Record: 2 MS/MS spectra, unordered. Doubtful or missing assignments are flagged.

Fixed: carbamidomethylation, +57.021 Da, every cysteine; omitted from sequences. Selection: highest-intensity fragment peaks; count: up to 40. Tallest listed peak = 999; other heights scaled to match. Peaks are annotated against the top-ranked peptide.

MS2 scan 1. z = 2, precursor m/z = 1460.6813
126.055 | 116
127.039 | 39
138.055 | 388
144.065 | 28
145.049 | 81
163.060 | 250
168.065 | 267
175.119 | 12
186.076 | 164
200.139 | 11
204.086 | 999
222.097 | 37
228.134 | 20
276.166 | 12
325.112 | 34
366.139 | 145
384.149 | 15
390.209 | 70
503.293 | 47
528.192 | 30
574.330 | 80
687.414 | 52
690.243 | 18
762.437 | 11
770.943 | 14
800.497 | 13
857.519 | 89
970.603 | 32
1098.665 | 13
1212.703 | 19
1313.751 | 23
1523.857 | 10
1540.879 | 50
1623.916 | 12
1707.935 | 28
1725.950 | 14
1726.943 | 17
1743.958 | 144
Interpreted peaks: 138.06 [ox HexNAc fragment], 144.07 [ox HexNAc fragment], 168.07 [ox HexNAc-2H2O], 175.12 [y1], 186.08 [ox HexNAc-H2O], 200.14 [a2], 204.09 [ox HexNAc], 228.13 [b2], 276.17 [y2], 366.14 [ox HexHexNAc], 390.21 [y3], 503.29 [y4], 528.19 [ox Hex2HexNAc], 574.33 [y5], 687.41 [y6], 770.94 [Y0²⁺], 800.50 [y7], 857.52 [y8], 970.60 [y9], 1098.67 [y10], 1212.70 [y11], 1313.75 [y12], 1540.88 [Y0], 1743.96 [Y1]
Best candidate: N(HexNAc2Hex6)LTNQLGLLAINTR via the M+1 peak [high]
Calculated monoisotopic mass: 2918.3490 Da
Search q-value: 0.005
From protein: Myeloperoxidase (Mpo, P11247)

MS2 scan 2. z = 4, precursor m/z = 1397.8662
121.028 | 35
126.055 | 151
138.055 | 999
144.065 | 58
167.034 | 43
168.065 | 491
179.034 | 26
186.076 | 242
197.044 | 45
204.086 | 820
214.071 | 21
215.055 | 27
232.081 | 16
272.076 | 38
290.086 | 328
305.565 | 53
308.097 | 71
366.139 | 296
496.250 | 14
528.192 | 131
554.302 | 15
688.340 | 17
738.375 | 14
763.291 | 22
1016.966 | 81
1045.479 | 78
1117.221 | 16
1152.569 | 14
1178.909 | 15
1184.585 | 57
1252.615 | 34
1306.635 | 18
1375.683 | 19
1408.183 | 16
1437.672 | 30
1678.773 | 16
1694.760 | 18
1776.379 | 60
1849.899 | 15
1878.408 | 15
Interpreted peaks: nothing assigned
Best candidate: not identified

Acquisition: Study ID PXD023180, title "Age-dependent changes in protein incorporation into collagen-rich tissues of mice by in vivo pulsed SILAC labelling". The sample was sourced from Mus musculus. Sample conditions: treatment: pulsed SILAC heavy lysine diet. Digestion: trypsin. Tandem mass spectra were obtained by HCD.